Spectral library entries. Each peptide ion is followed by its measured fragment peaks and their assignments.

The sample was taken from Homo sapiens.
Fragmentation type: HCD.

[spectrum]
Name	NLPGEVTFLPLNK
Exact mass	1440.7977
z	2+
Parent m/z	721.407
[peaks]
- mass = 101.071 rel_int = 0.109
- mass = 102.055 rel_int = 0.109 assignment = immonium E
- mass = 104.053 rel_int = 0.135
- mass = 120.081 rel_int = 0.310 assignment = immonium F
- mass = 127.087 rel_int = 0.129
- mass = 129.103 rel_int = 0.300 assignment = y1-H2O
- mass = 130.086 rel_int = 0.110 assignment = y1-NH3
- mass = 136.076 rel_int = 0.359
- mass = 141.102 rel_int = 0.113
- mass = 147.113 rel_int = 0.162 assignment = y1
- mass = 155.082 rel_int = 0.328
- mass = 155.118 rel_int = 0.177
- mass = 158.102 rel_int = 0.100
- mass = 169.097 rel_int = 0.083
- mass = 169.134 rel_int = 0.095
- mass = 171.113 rel_int = 0.073
- mass = 173.129 rel_int = 0.075
- mass = 175.120 rel_int = 0.133
- mass = 183.113 rel_int = 0.295
- mass = 183.149 rel_int = 0.122
- mass = 187.072 rel_int = 0.079
- mass = 197.129 rel_int = 0.109
- mass = 200.139 rel_int = 1.000 assignment = a2
- mass = 201.123 rel_int = 0.088
- mass = 203.121 rel_int = 0.302
- mass = 211.144 rel_int = 0.137
- mass = 226.118 rel_int = 0.115
- mass = 228.134 rel_int = 0.157 assignment = b2
- mass = 231.116 rel_int = 0.168
- mass = 242.150 rel_int = 0.076
- mass = 244.129 rel_int = 0.089 assignment = y2-NH3
- mass = 249.160 rel_int = 0.276
- mass = 256.130 rel_int = 0.078
- mass = 261.156 rel_int = 0.378 assignment = y2
- mass = 266.150 rel_int = 0.137
- mass = 277.154 rel_int = 0.078
- mass = 284.124 rel_int = 0.646 assignment = int(PGE)
- mass = 325.188 rel_int = 0.199 assignment = b3
- mass = 351.240 rel_int = 0.075
- mass = 355.197 rel_int = 0.150
- mass = 379.237 rel_int = 0.145
- mass = 383.193 rel_int = 0.330 assignment = int(PGEV)
- mass = 454.268 rel_int = 0.091 assignment = y4-NH3
- mass = 466.229 rel_int = 0.090
- mass = 471.293 rel_int = 0.962 assignment = y4
- mass = 510.307 rel_int = 0.112
- mass = 584.378 rel_int = 0.174 assignment = y5
- mass = 600.311 rel_int = 0.081
- mass = 604.317 rel_int = 0.086
- mass = 608.342 rel_int = 0.074
- mass = 613.298 rel_int = 0.097
- mass = 617.335 rel_int = 0.076
- mass = 621.342 rel_int = 0.142
- mass = 631.316 rel_int = 0.105
- mass = 692.407 rel_int = 0.089
- mass = 701.369 rel_int = 0.080
- mass = 716.396 rel_int = 0.096
- mass = 731.448 rel_int = 0.103 assignment = y6
- mass = 744.391 rel_int = 0.115
- mass = 832.494 rel_int = 0.232 assignment = y7
- mass = 861.408 rel_int = 0.078
- mass = 974.492 rel_int = 0.078
- mass = 1117.615 rel_int = 0.096
- mass = 1214.682 rel_int = 0.093 assignment = y11
Confidence: 99%

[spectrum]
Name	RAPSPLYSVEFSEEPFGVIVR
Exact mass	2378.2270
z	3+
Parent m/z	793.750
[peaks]
- mass = 120.081 rel_int = 0.206 assignment = immonium F
- mass = 136.076 rel_int = 0.196 assignment = immonium Y
- mass = 159.113 rel_int = 0.045 assignment = int(SV-CO)
- mass = 175.119 rel_int = 0.132 assignment = y1
- mass = 183.149 rel_int = 0.027 assignment = int(PL-CO)
- mass = 187.108 rel_int = 0.047 assignment = int(SV)
- mass = 199.071 rel_int = 0.052 assignment = int(SE-H2O)
- mass = 211.145 rel_int = 0.031 assignment = int(PL)
- mass = 217.081 rel_int = 0.061 assignment = int(SE)
- mass = 217.134 rel_int = 0.063
- mass = 229.118 rel_int = 0.039 assignment = int(VE)
- mass = 231.113 rel_int = 0.024
- mass = 235.108 rel_int = 0.034 assignment = int(FS)
- mass = 241.082 rel_int = 0.027 assignment = int(EE-H2O)
- mass = 258.145 rel_int = 0.035
- mass = 259.093 rel_int = 0.040 assignment = int(EE)
- mass = 274.187 rel_int = 0.120 assignment = y2
- mass = 302.150 rel_int = 0.027 assignment = int(PFG)
- mass = 316.150 rel_int = 0.042 assignment = int(SVE)
- mass = 328.126 rel_int = 0.025
- mass = 343.234 rel_int = 0.027
- mass = 346.126 rel_int = 0.088 assignment = int(SEE)
- mass = 359.204 rel_int = 0.029
- mass = 364.151 rel_int = 0.025 assignment = int(EFS)
- mass = 387.271 rel_int = 0.413 assignment = y3
- mass = 394.249 rel_int = 0.071 assignment = y7^2
- mass = 412.229 rel_int = 0.100 assignment = b4
- mass = 427.730 rel_int = 0.091 assignment = b8-H2O^2
- mass = 436.736 rel_int = 0.033 assignment = b8^2
- mass = 475.183 rel_int = 0.027
- mass = 477.263 rel_int = 0.065 assignment = b9-H2O^2
- mass = 486.341 rel_int = 0.049 assignment = y4
- mass = 493.195 rel_int = 0.035 assignment = int(EFSE)
- mass = 527.276 rel_int = 0.024
- mass = 543.362 rel_int = 0.177 assignment = y5
- mass = 545.283 rel_int = 0.027
- mass = 550.789 rel_int = 0.048 assignment = b10^2
- mass = 594.372 rel_int = 0.026 assignment = a6
- mass = 598.780 rel_int = 0.036
- mass = 599.280 rel_int = 0.039
- mass = 622.367 rel_int = 0.196 assignment = b6
- mass = 636.333 rel_int = 0.026
- mass = 690.433 rel_int = 0.067 assignment = y6
- mass = 691.397 rel_int = 0.037
- mass = 723.361 rel_int = 0.028 assignment = b13-H2O^2
- mass = 785.428 rel_int = 0.166 assignment = b7
- mass = 787.482 rel_int = 1.000 assignment = y7
- mass = 790.470 rel_int = 0.029
- mass = 854.452 rel_int = 0.129 assignment = b8-H2O
- mass = 856.467 rel_int = 0.026
- mass = 872.461 rel_int = 0.102 assignment = b8
- mass = 878.442 rel_int = 0.031
- mass = 916.524 rel_int = 0.296 assignment = y8
- mass = 971.532 rel_int = 0.138 assignment = b9
- mass = 988.587 rel_int = 0.026
- mass = 1045.568 rel_int = 0.134 assignment = y9
- mass = 1089.640 rel_int = 0.041
- mass = 1100.572 rel_int = 0.257 assignment = b10
- mass = 1132.600 rel_int = 0.156 assignment = y10
- mass = 1218.682 rel_int = 0.046
- mass = 1247.645 rel_int = 0.058 assignment = b11
- mass = 1279.663 rel_int = 0.065 assignment = y11
- mass = 1408.727 rel_int = 0.039
- mass = 1409.708 rel_int = 0.032
Confidence: 99%

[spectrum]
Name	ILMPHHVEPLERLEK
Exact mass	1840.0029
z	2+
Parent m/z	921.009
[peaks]
- mass = 129.103 rel_int = 0.138 assignment = y1-H2O
- mass = 166.061 rel_int = 0.185
- mass = 175.119 rel_int = 0.140
- mass = 178.133 rel_int = 0.130
- mass = 183.148 rel_int = 0.075
- mass = 199.180 rel_int = 0.378 assignment = a2
- mass = 207.124 rel_int = 0.347 assignment = int(PH-CO)
- mass = 209.139 rel_int = 0.123 assignment = int(HV-CO)
- mass = 227.175 rel_int = 0.727 assignment = b2
- mass = 234.115 rel_int = 0.040
- mass = 235.119 rel_int = 1.000 assignment = int(PH)
- mass = 237.135 rel_int = 0.193 assignment = int(HV)
- mass = 252.145 rel_int = 0.095
- mass = 258.098 rel_int = 0.087
- mass = 275.124 rel_int = 0.218 assignment = int(HH)
- mass = 313.193 rel_int = 0.036
- mass = 348.152 rel_int = 0.101
- mass = 356.185 rel_int = 0.039
- mass = 358.216 rel_int = 0.044 assignment = b3
- mass = 366.165 rel_int = 0.127
- mass = 372.177 rel_int = 0.325 assignment = int(PHH)
- mass = 402.189 rel_int = 0.133
- mass = 417.245 rel_int = 0.036
- mass = 450.257 rel_int = 0.082
- mass = 471.246 rel_int = 0.129 assignment = int(PHHV)
- mass = 503.232 rel_int = 0.082 assignment = int(HHVE)
- mass = 545.342 rel_int = 0.127 assignment = y4
- mass = 561.305 rel_int = 0.108
- mass = 564.335 rel_int = 0.075
- mass = 592.335 rel_int = 0.136
- mass = 600.284 rel_int = 0.160
- mass = 625.347 rel_int = 0.452 assignment = y10^2
- mass = 629.831 rel_int = 0.110
- mass = 634.824 rel_int = 0.090
- mass = 669.353 rel_int = 0.080
- mass = 678.353 rel_int = 0.154
- mass = 693.877 rel_int = 0.416 assignment = y11^2
- mass = 698.869 rel_int = 0.236
- mass = 701.394 rel_int = 0.173 assignment = a6
- mass = 729.388 rel_int = 0.206 assignment = b6
- mass = 733.395 rel_int = 0.095 assignment = y12-H2O^2
- mass = 742.404 rel_int = 0.744 assignment = y12^2
- mass = 756.425 rel_int = 0.160
- mass = 807.927 rel_int = 0.156 assignment = y13^2
- mass = 828.452 rel_int = 0.130 assignment = b7
- mass = 847.957 rel_int = 0.076 assignment = b14^2
- mass = 856.964 rel_int = 0.182
- mass = 864.454 rel_int = 0.039
- mass = 867.472 rel_int = 0.110
- mass = 884.519 rel_int = 0.984 assignment = y7
- mass = 912.488 rel_int = 0.092 assignment = parent-NH3^2
- mass = 957.497 rel_int = 0.146 assignment = b8
- mass = 984.542 rel_int = 0.181
- mass = 985.530 rel_int = 0.083
- mass = 995.551 rel_int = 0.125 assignment = y8-H2O
- mass = 1013.563 rel_int = 0.714 assignment = y8
- mass = 1095.598 rel_int = 0.043 assignment = y9-NH3
- mass = 1112.630 rel_int = 0.888 assignment = y9
- mass = 1121.593 rel_int = 0.196
- mass = 1232.657 rel_int = 0.043 assignment = y10-NH3
- mass = 1249.689 rel_int = 0.885 assignment = y10
- mass = 1355.709 rel_int = 0.045
- mass = 1386.748 rel_int = 0.221 assignment = y11
- mass = 1483.800 rel_int = 0.383 assignment = y12
Confidence: 99%

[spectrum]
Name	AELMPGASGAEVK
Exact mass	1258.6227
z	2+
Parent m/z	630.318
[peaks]
- mass = 102.056 rel_int = 0.086 assignment = immonium E
- mass = 104.053 rel_int = 0.097 assignment = immonium M
- mass = 129.103 rel_int = 0.153 assignment = y1-H2O
- mass = 130.087 rel_int = 0.068 assignment = y1-NH3
- mass = 142.123 rel_int = 0.045
- mass = 147.113 rel_int = 0.158 assignment = y1
- mass = 155.082 rel_int = 0.096 assignment = int(PG)
- mass = 169.133 rel_int = 0.074
- mass = 171.077 rel_int = 0.045
- mass = 173.092 rel_int = 0.216 assignment = a2
- mass = 175.119 rel_int = 0.038
- mass = 181.097 rel_int = 0.110
- mass = 185.092 rel_int = 0.044
- mass = 187.144 rel_int = 0.122
- mass = 189.087 rel_int = 0.072
- mass = 197.128 rel_int = 0.042
- mass = 199.072 rel_int = 0.076
- mass = 199.180 rel_int = 0.086
- mass = 201.087 rel_int = 1.000 assignment = b2
- mass = 201.123 rel_int = 0.068
- mass = 209.092 rel_int = 0.132
- mass = 213.087 rel_int = 0.049
- mass = 215.139 rel_int = 0.098
- mass = 217.081 rel_int = 0.049
- mass = 217.137 rel_int = 0.047
- mass = 226.118 rel_int = 0.067 assignment = int(PGA)
- mass = 227.103 rel_int = 0.038
- mass = 239.102 rel_int = 0.066
- mass = 240.135 rel_int = 0.044
- mass = 246.182 rel_int = 0.086 assignment = y2
- mass = 258.145 rel_int = 0.111
- mass = 276.156 rel_int = 0.050
- mass = 282.145 rel_int = 0.044
- mass = 286.176 rel_int = 0.055 assignment = a3
- mass = 313.151 rel_int = 0.051 assignment = int(PGAS)
- mass = 314.172 rel_int = 0.543 assignment = b3
- mass = 330.167 rel_int = 0.041
- mass = 356.146 rel_int = 0.052
- mass = 369.211 rel_int = 0.050
- mass = 375.225 rel_int = 0.059 assignment = y3
- mass = 407.153 rel_int = 0.088
- mass = 408.216 rel_int = 0.119 assignment = y9^2
- mass = 413.214 rel_int = 0.046
- mass = 425.165 rel_int = 0.059
- mass = 441.207 rel_int = 0.068 assignment = int(PGASGA)
- mass = 469.229 rel_int = 0.044
- mass = 476.273 rel_int = 0.104
- mass = 503.281 rel_int = 0.058 assignment = y5
- mass = 536.201 rel_int = 0.063
- mass = 552.237 rel_int = 0.052
- mass = 570.251 rel_int = 0.236
- mass = 589.356 rel_int = 0.078
- mass = 590.306 rel_int = 0.070
- mass = 641.324 rel_int = 0.055
- mass = 661.350 rel_int = 0.058 assignment = y7
- mass = 669.318 rel_int = 0.124
- mass = 688.423 rel_int = 0.058
- mass = 718.374 rel_int = 0.119 assignment = y8
- mass = 737.404 rel_int = 0.068
- mass = 797.414 rel_int = 0.041 assignment = y9-H2O
- mass = 801.403 rel_int = 0.064
- mass = 815.426 rel_int = 0.723 assignment = y9
- mass = 842.454 rel_int = 0.052
- mass = 946.457 rel_int = 0.038 assignment = y10
Confidence: 99%